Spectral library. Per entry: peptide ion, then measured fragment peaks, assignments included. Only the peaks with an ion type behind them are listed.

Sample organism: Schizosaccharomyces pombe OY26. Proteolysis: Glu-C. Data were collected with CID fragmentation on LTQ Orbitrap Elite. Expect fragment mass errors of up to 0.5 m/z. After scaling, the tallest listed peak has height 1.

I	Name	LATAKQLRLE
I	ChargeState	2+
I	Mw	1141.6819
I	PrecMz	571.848
m/z	INTENSITY	Ion
261.05	0.21	y2+
417.32	0.18	y3+
479.96	1.00	y8++
530.23	0.50	y4+
658.38	0.86	y5+
659.48	0.25	y5+ iso1
709.46	0.32	b7-NH3+
786.50	0.65	y6+
787.64	0.20	y6+ iso1
857.60	0.25	y7+
882.54	0.27	b8+
How sure: confident, 99%